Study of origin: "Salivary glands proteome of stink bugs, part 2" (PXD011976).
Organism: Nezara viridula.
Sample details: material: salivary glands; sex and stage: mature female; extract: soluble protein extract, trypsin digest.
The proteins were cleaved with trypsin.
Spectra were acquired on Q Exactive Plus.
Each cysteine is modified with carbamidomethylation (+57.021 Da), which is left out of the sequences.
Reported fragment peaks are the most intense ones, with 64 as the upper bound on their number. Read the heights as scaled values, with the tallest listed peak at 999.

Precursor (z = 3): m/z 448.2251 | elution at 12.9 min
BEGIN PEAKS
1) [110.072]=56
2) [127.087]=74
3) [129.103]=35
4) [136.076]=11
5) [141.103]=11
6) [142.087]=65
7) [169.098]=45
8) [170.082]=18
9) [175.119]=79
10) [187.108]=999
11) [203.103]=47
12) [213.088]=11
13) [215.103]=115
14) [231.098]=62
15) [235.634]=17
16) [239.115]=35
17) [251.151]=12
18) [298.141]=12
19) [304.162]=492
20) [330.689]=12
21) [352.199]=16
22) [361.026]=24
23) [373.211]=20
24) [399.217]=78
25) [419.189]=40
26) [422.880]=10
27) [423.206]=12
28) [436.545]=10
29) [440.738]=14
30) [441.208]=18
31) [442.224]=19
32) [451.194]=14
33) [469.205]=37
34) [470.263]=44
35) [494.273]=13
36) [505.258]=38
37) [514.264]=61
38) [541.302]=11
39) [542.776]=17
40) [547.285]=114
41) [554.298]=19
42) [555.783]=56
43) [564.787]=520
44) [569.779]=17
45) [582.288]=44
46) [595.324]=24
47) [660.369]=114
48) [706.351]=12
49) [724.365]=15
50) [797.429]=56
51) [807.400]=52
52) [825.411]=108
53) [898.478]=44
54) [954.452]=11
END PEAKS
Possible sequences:
* DVTETHLKDER 0.99
Chemical formula: C55H91N17O22
Monoisotopic mass: 1341.6525 Da
Precursor mass error: +0.8 ppm
Explained intensity: 81%
Bonds covered: 9 of 10
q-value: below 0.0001
From protein: Signal recognition particle subunit SRP68 (NEZAVI_LOCUS1134, A0A9P0E4R7)
Protein positions: 83-93
Taxon: Nezara viridula
Assignments: 187.108 [a2]; 564.787 [y9 2+]; 304.162 [y2]; 215.103 [b2]; 660.369 [y5]; 547.285 [y4]; 175.119 [y1]; 399.217 [y6 2+]; 231.098 [TE internal]; 514.264 [y8 2+]; 555.783 [y9-H2O 2+]; 797.429 [y6]; 110.072 [immonium H]; 203.103 [TE-CO internal]; 898.478 [y7]; 419.189 [y3]; 505.258 [y8-H2O 2+]; 469.205 [TETH internal]; 239.115 [TH internal]; 442.224 [precursor-H2O 3+]; 352.199 [THL internal]; 440.738 [y7-H2O 2+]; 494.273 [HLKD internal]; 298.141 [b3-H2O]; 251.151 [HL internal]; 330.689 [y5 2+]; 213.088 [TE-H2O internal]